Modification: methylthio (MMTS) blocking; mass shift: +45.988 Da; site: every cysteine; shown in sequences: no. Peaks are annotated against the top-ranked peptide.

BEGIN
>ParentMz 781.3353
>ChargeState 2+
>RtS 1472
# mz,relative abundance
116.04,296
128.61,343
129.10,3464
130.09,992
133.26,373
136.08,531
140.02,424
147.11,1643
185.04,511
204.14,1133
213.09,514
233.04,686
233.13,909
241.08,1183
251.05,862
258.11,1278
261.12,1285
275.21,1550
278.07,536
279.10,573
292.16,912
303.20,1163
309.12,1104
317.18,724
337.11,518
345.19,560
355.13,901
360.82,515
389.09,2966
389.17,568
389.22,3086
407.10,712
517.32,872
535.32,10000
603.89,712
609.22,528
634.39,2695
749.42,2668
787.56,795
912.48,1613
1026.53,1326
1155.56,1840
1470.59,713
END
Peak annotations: 147.11 = y(1) +K, 275.21 = y(2) +K, 535.32 = y(4) +PY, 634.39 = y(5) +V, 749.42 = y(6) +D, 912.48 = y(7) +Y, 1026.53 = y(8) +N, 1155.56 = y(9) +E, 407.10 = b(3) +ECQ, 129.10 = y(1)-H2O, 130.09 = y(1)-NH3, 517.32 = y(4)-H2O, 389.09 = b(3)-H2O, 251.05 = a(2), 233.13 = int. PY-CO, 258.11 = int. QE, 261.12 = int. PY, 279.10 = int. YD, 292.16 = int. YK, 389.22 = int. PYK, 136.08 = Imm-Y
Proposed peptides:
1. ECQENYDVPYKK: 0.95
Mods: only the fixed ones
Chemical formula: C67H100N16O23S2
Theoretical neutral mass: 1560.6589 Da
Error: -1.8 ppm
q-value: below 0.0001
From protein: Cathepsin B (LOC103512056, A0A1S4EF85)
Residues: 55-66
Species: Diaphorina citri
Order not fixed by the main ion series: E1-Q3, P9-Y10

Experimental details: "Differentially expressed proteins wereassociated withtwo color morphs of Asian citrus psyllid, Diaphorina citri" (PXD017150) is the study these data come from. Species sampled: Diaphorina citri. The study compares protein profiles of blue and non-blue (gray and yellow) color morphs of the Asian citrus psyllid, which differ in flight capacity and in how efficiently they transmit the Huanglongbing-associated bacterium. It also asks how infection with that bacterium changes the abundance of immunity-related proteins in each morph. The digesting enzyme was trypsin. Source instrument: Q Exactive.